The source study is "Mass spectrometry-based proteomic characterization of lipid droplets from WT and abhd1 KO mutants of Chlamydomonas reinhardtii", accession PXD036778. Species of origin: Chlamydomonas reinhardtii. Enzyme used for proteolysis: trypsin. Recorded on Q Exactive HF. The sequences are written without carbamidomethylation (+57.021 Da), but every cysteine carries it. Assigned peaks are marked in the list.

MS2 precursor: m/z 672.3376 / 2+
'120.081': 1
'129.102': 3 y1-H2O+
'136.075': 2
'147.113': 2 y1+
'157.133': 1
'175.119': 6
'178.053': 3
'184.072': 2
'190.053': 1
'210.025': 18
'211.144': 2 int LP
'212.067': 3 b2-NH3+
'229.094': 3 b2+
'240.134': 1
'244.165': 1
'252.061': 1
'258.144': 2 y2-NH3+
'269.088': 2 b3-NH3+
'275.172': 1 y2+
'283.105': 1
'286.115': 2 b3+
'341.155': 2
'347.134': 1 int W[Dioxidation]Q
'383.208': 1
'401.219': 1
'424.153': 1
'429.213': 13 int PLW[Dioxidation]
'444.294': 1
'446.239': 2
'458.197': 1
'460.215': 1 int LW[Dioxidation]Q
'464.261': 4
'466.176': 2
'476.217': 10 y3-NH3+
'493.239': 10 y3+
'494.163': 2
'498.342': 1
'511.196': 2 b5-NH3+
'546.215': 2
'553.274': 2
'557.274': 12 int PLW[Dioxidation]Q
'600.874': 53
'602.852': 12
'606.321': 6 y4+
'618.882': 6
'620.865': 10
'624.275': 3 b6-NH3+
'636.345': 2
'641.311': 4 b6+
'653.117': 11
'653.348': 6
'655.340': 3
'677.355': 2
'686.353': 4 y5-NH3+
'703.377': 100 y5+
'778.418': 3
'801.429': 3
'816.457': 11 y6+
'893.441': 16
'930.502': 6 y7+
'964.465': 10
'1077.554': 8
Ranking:
1. NNGQNLPLW[Dioxidation]QK (90%)
Modified residues: dioxidation on W9
Theoretical neutral mass: 1342.6630 Da
Backbone bonds with an ion: 9 of 10
Protein: Mitochondrial substrate carrier protein (CHLRE_16g672650v5, A0A2K3CVN0)
Protein's organism: Chlamydomonas reinhardtii
Precursor neutral mass: 1342.661 Da